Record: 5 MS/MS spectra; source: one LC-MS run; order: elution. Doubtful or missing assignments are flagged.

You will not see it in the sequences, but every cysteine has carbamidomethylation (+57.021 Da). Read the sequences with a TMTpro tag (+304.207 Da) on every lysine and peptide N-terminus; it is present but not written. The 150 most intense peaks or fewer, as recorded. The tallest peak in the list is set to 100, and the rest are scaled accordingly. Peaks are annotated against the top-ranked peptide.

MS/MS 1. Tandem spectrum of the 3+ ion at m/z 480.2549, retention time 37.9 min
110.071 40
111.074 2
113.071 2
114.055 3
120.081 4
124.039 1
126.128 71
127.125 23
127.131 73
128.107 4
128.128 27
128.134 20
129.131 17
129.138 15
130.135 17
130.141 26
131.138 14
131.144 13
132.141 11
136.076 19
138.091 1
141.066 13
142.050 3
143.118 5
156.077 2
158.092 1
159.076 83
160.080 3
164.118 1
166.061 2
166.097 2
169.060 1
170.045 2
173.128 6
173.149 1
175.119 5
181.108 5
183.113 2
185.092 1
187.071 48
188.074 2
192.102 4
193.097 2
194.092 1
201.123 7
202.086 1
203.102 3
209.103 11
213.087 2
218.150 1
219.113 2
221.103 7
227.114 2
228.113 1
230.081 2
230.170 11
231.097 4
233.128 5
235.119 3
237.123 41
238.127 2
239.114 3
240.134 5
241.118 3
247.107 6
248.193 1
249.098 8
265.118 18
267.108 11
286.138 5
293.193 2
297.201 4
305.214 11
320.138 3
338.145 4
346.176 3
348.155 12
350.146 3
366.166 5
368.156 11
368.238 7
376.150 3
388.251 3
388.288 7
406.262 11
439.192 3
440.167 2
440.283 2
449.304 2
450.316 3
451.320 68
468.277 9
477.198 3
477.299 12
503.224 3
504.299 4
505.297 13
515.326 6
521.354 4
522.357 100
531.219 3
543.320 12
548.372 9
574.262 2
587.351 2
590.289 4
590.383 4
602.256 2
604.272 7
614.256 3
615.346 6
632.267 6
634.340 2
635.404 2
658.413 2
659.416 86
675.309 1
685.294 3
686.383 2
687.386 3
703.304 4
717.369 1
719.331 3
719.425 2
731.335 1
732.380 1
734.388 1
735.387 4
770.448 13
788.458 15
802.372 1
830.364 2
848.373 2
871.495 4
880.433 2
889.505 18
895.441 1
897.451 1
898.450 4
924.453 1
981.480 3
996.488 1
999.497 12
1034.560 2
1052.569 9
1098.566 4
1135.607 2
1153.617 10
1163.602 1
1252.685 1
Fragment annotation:
y1 175.119
y5 590.289
y6 719.331
y7 848.373
b1 406.262
b2 477.299
b3 590.383
b4 719.425
y1-NH3 158.092
y7-H2O 830.364
a2 449.304
whole tag 305.214
reporter 126.128
reporter 127.125
reporter 127.131
reporter 128.128
reporter 128.134
reporter 129.131
reporter 129.138
reporter 130.135
reporter 130.141
reporter 131.138
reporter 131.144
reporter 132.141
Assignment: TAIEESQAER picked at isotope +1 (confidence 0.40); anything else (confidence 0.60)

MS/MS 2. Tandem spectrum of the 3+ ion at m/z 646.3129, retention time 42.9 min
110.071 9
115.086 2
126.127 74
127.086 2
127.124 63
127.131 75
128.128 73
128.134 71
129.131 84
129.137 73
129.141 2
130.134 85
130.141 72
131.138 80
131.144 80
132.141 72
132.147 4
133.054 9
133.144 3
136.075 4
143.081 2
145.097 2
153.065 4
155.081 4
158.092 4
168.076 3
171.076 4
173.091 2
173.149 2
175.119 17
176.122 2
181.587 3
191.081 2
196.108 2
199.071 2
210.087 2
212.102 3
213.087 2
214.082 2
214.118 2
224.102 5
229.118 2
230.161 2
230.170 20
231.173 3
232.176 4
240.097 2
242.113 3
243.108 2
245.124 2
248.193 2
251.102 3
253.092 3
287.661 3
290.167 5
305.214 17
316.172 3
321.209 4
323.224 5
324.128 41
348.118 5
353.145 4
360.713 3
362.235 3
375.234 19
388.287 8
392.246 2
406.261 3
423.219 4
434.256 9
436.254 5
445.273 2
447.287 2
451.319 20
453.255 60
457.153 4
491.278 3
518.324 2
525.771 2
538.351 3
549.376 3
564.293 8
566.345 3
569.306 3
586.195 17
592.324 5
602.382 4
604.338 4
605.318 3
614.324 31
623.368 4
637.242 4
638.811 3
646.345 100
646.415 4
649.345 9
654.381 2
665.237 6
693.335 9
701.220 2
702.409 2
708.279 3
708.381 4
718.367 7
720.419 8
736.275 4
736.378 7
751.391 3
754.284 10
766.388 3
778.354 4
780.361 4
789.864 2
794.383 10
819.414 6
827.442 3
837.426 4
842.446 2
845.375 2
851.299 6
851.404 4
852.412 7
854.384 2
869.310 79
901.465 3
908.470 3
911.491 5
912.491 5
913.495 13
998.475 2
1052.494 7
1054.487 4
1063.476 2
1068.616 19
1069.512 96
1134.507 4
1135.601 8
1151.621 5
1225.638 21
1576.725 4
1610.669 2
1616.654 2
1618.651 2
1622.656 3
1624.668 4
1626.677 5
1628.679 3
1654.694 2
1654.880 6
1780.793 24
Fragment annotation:
y4 457.153
y5 586.195
y6 701.220
y8 869.310
b1 434.256
b4 1068.616
y8-H2O 851.299
a1 406.261
whole tag 305.214
reporter 126.127
reporter 127.124
reporter 127.131
reporter 128.128
reporter 128.134
reporter 129.131
reporter 129.137
reporter 129.141
reporter 130.134
reporter 130.141
reporter 131.138
reporter 131.144
reporter 132.141
reporter 132.147
reporter 133.144
Assignment: ESKDPADETEAD and a sodium ion in place of a proton (+21.982 Da), position not fixed by the fragments (confidence 0.40); anything else (confidence 0.60)

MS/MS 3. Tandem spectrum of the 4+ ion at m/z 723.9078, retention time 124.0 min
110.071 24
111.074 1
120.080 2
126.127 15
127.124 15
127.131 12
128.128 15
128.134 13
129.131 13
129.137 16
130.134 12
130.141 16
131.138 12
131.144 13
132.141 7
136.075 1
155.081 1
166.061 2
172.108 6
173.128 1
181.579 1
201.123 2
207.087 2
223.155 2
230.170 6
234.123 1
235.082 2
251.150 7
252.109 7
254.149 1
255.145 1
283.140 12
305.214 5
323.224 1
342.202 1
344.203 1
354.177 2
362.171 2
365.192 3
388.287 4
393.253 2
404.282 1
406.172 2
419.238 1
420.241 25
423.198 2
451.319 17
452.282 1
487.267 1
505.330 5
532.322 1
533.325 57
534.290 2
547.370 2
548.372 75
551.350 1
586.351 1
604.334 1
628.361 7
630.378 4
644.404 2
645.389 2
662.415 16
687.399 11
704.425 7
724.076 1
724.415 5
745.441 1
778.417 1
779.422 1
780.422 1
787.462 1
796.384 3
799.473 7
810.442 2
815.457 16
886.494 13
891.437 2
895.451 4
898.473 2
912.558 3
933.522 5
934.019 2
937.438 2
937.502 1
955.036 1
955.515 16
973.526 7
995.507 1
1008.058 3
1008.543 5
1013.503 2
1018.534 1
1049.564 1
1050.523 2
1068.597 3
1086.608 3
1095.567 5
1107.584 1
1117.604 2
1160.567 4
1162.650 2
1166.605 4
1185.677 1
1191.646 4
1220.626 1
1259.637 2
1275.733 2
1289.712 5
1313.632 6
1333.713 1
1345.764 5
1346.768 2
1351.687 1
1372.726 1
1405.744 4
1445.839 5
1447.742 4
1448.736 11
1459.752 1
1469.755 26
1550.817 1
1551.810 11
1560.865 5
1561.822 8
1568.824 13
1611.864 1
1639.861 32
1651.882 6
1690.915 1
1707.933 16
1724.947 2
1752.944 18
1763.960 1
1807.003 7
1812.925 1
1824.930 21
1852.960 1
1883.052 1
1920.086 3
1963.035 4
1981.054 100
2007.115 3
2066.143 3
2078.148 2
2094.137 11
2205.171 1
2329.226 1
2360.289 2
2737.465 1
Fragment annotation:
y1 451.319
y2 548.372
y3 662.415
y4 799.473
y5 912.558
y11 1560.865
y12 1707.933
y13 1807.003
y14 1920.086
y15 2007.115
y16 2078.148
y19 2360.289
b1 420.241
b2 533.325
b3 630.378
b4 687.399
b5 815.457
b6 886.494
b7 973.526
b8 1086.608
b9 1185.677
b11 1469.755
b12 1568.824
b13 1639.861
b14 1752.944
b16 1981.054
b17 2094.137
y3-H2O 644.404
y3-NH3 645.389
y12-NH3 1690.915
b7-H2O 955.515
b8-H2O 1068.597
b12-H2O 1550.817
b12-NH3 1551.810
b16-H2O 1963.035
b18-NH3 2+ 1107.584
a2 505.330
a5 787.462
a13 1611.864
a14 1724.947
a17 2066.143
PG internal 155.081
SL-CO internal 173.128
SL internal 201.123
LH-CO internal 223.155
LH internal 251.150
HN internal 252.109
PGQ internal 283.140
LLD internal 342.202
PGQA internal 354.177
LHN internal 365.192
imm H 110.071
imm F 120.080
whole tag 305.214
reporter 126.127
reporter 127.124
reporter 127.131
reporter 128.128
reporter 128.134
reporter 129.131
reporter 129.137
reporter 130.134
reporter 130.141
reporter 131.138
reporter 131.144
reporter 132.141
imm H isotope 111.074
Assignment: DIPGQASLVFDVALLDLHNPK and a sodium ion in place of a proton (+21.982 Da), position not fixed by the fragments (confidence 0.90)

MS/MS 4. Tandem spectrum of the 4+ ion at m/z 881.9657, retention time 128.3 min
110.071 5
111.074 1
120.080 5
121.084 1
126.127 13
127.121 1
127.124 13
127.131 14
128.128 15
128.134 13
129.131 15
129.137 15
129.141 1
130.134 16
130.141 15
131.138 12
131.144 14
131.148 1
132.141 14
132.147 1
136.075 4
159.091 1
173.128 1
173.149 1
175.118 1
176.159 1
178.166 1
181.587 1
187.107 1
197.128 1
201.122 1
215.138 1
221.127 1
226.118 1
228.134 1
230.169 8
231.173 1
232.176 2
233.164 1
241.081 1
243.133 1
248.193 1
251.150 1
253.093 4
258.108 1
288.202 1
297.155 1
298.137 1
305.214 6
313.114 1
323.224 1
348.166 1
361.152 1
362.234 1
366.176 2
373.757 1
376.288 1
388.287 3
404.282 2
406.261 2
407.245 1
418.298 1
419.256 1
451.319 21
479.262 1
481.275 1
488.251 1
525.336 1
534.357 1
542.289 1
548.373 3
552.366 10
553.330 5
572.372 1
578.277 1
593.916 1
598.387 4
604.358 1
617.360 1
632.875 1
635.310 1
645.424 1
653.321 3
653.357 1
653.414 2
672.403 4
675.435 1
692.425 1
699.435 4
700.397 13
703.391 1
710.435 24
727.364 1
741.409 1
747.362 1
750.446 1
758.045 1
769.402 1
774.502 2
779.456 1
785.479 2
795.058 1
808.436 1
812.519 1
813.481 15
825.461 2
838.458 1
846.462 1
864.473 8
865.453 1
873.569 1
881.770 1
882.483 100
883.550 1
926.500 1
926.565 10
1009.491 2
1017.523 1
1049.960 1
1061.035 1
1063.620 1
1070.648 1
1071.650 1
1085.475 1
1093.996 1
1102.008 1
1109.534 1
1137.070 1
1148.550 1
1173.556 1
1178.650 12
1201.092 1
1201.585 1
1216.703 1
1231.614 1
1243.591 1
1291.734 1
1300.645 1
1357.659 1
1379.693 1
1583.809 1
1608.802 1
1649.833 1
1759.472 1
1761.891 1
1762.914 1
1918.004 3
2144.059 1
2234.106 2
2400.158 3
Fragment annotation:
y1 451.319
y2 552.366
y3 699.435
y4 812.519
y14 1918.004
y17 2234.106
y19 2+ 1231.614
b1 406.261
b2 553.330
b3 700.397
b4 813.481
b5 926.565
b6 1063.620
b7 1178.650
b8 1291.734
b9 2+ 703.391
b16 2+ 1061.035
b18 2400.158
y2-H2O 534.357
a2 525.336
a3 672.403
p 2+ 1762.914
LE-CO internal 215.138
IN internal 228.134
LE internal 243.133
LH internal 251.150
HD internal 253.093
EQ internal 258.108
LHD internal 366.176
ILHD internal 479.262
imm H 110.071
imm F 120.080
whole tag 305.214
reporter 126.127
reporter 127.121
reporter 127.124
reporter 127.131
reporter 128.128
reporter 128.134
reporter 129.131
reporter 129.137
reporter 129.141
reporter 130.134
reporter 130.141
reporter 131.138
reporter 131.144
reporter 131.148
reporter 132.141
reporter 132.147
imm H isotope 111.074
imm F isotope 121.084
Assignment: TFFILHDINSDGVLDEQELEALFTK with a sodium ion in place of a proton (+21.982 Da) (unlocalised) (confidence 0.90)

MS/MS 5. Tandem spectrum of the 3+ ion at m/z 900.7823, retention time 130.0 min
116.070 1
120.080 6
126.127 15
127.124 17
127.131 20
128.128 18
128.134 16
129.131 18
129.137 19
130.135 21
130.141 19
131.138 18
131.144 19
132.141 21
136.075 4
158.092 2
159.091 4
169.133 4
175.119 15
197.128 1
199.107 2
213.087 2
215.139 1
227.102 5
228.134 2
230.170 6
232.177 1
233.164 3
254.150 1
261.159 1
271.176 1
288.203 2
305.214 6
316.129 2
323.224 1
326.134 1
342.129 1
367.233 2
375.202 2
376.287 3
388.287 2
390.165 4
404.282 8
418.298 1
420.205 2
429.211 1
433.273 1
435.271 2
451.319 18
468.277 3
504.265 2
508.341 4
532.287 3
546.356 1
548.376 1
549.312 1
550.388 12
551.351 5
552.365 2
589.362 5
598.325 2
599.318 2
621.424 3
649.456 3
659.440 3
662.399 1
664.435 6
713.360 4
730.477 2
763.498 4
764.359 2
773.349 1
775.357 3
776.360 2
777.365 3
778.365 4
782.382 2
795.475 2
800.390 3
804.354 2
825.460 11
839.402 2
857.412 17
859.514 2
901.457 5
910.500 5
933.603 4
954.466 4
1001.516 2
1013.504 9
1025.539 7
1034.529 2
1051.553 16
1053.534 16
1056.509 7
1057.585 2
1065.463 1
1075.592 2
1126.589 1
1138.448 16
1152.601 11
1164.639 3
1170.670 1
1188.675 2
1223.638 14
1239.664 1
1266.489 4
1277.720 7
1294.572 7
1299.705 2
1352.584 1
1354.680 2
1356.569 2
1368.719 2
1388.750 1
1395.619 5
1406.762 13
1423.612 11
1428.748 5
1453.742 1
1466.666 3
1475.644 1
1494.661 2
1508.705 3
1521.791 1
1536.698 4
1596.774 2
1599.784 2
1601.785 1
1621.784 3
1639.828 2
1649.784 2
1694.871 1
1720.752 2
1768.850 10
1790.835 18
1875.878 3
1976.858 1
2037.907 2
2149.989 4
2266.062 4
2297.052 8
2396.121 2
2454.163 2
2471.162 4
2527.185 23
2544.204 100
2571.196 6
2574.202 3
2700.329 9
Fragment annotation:
y1 175.119
y2 288.203
y3 435.271
y4 549.312
y5 662.399
y6 825.460
y8 1051.553
y9 1164.639
y10 1277.720
y11 1406.762
y12 1521.791
y14 1768.850
y17 2149.989
y18 2297.052
b1 404.282
b2 551.351
b3 664.435
b4 795.475
b8 1294.572
b9 1423.612
b10 1536.698
b11 1649.784
b13 1875.878
b16 2266.062
y1-NH3 158.092
y2-NH3 271.176
y4-NH3 532.287
y8-NH3 1034.529
y11-H2O 1388.750
b17-NH3 2396.121
a1 376.287
a9 1395.619
a10 1508.705
a11 1621.784
p 2700.329
LNF internal 375.202
PEY internal 390.165
PEYLNF internal 764.359
imm F 120.080
imm Y 136.075
whole tag 305.214
reporter 126.127
reporter 127.124
reporter 127.131
reporter 128.128
reporter 128.134
reporter 129.131
reporter 129.137
reporter 130.135
reporter 130.141
reporter 131.138
reporter 131.144
reporter 132.141
Assignment: VFIMDSCDELIPEYLNFIR plus a sodium ion in place of a proton (+21.982 Da), site not determined (confidence 0.90)

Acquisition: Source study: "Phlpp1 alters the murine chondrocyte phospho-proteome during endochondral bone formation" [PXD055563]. Sampled organism(s): Mus musculus. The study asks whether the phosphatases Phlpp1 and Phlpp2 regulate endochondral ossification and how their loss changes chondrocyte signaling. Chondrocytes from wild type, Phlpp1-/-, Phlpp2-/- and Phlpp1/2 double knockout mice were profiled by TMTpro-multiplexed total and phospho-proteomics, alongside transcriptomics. Enzymatic digestion was performed using trypsin. Measurements were performed with Orbitrap Fusion Lumos as the instrument.